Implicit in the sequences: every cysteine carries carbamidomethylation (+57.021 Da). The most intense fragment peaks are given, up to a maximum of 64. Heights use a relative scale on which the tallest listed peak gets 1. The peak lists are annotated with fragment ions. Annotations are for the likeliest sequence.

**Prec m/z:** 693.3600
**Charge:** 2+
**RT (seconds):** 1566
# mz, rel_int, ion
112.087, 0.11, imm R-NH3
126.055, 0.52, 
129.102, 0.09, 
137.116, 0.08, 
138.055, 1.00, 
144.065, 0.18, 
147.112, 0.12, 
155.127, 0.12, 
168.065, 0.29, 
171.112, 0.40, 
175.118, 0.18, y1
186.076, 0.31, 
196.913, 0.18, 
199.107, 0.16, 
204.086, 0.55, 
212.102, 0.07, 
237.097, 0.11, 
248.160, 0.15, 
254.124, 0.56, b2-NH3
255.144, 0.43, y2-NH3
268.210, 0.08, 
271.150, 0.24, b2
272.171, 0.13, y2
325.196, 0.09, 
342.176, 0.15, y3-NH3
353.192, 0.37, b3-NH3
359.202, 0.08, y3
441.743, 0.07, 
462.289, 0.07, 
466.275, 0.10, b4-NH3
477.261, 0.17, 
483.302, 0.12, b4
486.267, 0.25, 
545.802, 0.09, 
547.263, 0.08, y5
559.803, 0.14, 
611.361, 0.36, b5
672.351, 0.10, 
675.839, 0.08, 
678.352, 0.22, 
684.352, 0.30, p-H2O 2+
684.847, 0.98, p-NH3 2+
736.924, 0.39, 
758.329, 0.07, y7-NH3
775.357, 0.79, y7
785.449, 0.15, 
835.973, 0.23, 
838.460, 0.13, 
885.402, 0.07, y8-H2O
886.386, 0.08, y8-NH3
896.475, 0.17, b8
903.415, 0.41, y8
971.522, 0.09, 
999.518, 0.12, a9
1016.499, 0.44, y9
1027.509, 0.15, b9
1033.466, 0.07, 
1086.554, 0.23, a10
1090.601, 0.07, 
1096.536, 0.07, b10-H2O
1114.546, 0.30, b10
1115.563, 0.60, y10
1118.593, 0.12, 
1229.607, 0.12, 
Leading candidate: NRVIQPMGMSPR
Conf.: 0.99
Runners-up: none close
Modified residues: none; Molecular formula: C57H100N20O16S2; Calculated mass: 1384.7068 Da; Source protein: Chaperone Ric-8A (RIC8A, Q9NPQ8); Residues whose order the peaks leave open: N1-R2, P6-M7

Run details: The sample was taken from Homo sapiens. Recorded for this sample: strain: HEK293; material: cells; extract: total proteome; method: SILAC labelling; fraction: 04. Proteolysis was carried out with trypsin. How were the ions fragmented? By HCD.